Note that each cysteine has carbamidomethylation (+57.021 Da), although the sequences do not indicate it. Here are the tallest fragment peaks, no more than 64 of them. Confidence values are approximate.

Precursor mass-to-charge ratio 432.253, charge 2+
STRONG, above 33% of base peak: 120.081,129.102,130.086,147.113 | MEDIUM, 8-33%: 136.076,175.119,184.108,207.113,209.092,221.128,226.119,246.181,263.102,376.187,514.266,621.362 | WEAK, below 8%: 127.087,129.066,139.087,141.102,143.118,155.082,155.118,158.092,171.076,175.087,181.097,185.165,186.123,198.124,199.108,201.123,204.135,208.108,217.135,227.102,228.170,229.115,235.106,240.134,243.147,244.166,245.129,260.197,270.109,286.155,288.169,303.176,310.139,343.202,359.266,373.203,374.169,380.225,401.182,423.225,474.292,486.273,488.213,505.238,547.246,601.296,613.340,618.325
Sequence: NKFDIVK
Confidence: 0.99
Formula: C40H66N10O11
Monoisotopic mass: 862.4913 Da
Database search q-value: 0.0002
Residues whose order the peaks leave open: N1-K2
Identified fragments: 147.113: y1 +K, 246.181: y2 +V, 359.266: y3 +I, 474.292: y4 +D, 621.362: y5 +F, 243.147: b2 +NK, 505.238: b4 +FD, 618.325: b5 +I, 129.102: y1-H2O, 130.086: y1-NH3, 228.170: y2-H2O, 226.119: b2-NH3, 488.213: b4-NH3, 601.296: b5-NH3, 376.187: int FDI, 120.081: imm F

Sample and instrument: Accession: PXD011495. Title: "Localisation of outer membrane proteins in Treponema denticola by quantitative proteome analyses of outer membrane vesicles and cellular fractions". Sample source (organism): Treponema denticola ATCC 35405. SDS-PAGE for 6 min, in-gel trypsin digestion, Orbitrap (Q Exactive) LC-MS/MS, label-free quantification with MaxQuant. Recorded for this sample: strain: ATCC 35405. The proteins were cleaved with trypsin. Analysis was carried out on Q Exactive.